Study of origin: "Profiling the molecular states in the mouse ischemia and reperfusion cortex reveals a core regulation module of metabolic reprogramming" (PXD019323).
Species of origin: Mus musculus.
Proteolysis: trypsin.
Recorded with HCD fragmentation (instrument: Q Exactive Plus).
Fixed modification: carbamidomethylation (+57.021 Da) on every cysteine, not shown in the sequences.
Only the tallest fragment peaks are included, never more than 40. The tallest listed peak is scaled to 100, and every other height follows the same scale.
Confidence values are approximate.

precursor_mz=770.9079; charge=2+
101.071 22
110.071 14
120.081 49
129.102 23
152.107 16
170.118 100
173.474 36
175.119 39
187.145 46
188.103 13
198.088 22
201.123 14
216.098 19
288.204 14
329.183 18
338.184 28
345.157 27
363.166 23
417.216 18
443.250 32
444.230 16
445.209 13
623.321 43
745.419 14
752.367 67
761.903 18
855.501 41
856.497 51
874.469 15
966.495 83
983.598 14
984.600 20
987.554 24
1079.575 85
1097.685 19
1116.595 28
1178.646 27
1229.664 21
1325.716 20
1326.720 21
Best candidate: QSFVLK(hib)EGVEYR
Conf.: very likely, 90%
Not ruled out: none in contention
PTMs: hydroxyisobutyrylation on K6
Chemical formula: C70H109N17O22
Calculated mass: 1539.7933 Da
Mass error: +5.1 ppm
Share of listed intensity explained: 52%
Cleavages seen: 8 of 11
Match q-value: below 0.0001
Neutral mass: 1539.801 Da
Order not fixed by the main ion series: Q1-S2, G8-E10
Fragment matches:
101.071 22 a_1
110.071 14 ?
120.081 49 imm F
129.102 23 ?
152.107 16 ?
170.118 100 ?
173.474 36 ?
175.119 39 y_1
187.145 46 ?
188.103 13 a_2
198.088 22 b_2-H2O
201.123 14 ?
216.098 19 b_2
288.204 14 ?
329.183 18 ?
338.184 28 y_2
345.157 27 b_3-H2O
363.166 23 b_3
417.216 18 ?
443.250 32 ?
444.230 16 b_4-H2O
445.209 13 b_4-NH3
623.321 43 y_5
745.419 14 ?
752.367 67 y_6
761.903 18 p-H2O^2
855.501 41 ?
856.497 51 ?
874.469 15 ?
966.495 83 y_7
983.598 14 ?
984.600 20 ?
987.554 24 ?
1079.575 85 y_8
1097.685 19 ?
1116.595 28 ?
1178.646 27 y_9
1229.664 21 ?
1325.716 20 y_10
1326.720 21 y_10 13C